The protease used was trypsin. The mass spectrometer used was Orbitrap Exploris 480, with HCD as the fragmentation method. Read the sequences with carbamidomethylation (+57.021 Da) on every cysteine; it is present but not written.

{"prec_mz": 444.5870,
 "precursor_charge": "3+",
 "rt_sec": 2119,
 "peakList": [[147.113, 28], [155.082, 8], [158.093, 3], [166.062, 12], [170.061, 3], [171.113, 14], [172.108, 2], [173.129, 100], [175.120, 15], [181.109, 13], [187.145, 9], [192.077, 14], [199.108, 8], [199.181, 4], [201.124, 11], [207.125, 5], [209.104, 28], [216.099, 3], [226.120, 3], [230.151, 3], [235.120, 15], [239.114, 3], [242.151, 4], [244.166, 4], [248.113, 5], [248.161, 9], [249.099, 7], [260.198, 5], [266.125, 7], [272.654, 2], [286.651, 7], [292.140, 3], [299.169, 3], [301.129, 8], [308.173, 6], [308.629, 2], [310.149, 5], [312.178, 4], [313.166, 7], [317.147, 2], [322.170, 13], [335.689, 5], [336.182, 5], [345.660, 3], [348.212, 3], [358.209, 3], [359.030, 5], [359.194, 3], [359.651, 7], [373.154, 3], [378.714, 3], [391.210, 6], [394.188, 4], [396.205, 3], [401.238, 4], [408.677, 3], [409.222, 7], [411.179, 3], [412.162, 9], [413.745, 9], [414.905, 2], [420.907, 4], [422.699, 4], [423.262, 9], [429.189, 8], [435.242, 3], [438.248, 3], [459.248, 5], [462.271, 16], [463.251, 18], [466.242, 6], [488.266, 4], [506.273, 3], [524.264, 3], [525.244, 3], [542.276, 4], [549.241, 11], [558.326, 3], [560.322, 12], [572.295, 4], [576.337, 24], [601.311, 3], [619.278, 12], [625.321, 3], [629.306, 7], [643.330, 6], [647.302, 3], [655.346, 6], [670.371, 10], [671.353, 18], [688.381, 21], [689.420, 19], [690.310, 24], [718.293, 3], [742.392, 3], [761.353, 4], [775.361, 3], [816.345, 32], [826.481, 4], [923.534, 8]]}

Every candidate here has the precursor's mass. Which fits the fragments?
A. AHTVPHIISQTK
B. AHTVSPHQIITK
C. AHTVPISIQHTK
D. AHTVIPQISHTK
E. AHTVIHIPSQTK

Choice A, AHTVPHIISQTK. Matched b and y ion counts: 16 for A, 7 for B, 10 for C, 7 for D and 8 for E.

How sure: confident, 99%
Identified fragments: 147.113: y1+, 181.109: a2+, 209.104: b2+, 230.151: y2-H2O+, 248.161: y2+, 292.140: b3-H2O+, 310.149: b3+, 313.166: b6-H2O++, 317.147: internal SQT, 322.170: b6++, 358.209: y3-H2O+, 359.194: y3-NH3+, 378.714: b7++, 391.210: b4-H2O+, 409.222: b4+, 413.745: y7++, 420.907: y11+++, 462.271: y8++, 463.251: y4+, 488.266: b5-H2O+, 506.273: b5+, 558.326: y5-H2O+, 576.337: y5+, 625.321: b6-H2O+, 643.330: b6+, 689.420: y6+, 826.481: y7+, 923.534: y8+
Probable co-eluting peptide: SIQHYLK, 2+, precursor 444.75. Ions: 201.124: b2+, 260.198: y2+, 423.262: y3+, 466.242: b4+, 560.322: y4+, 629.306: b5+, 688.381: y5+, 742.392: b6+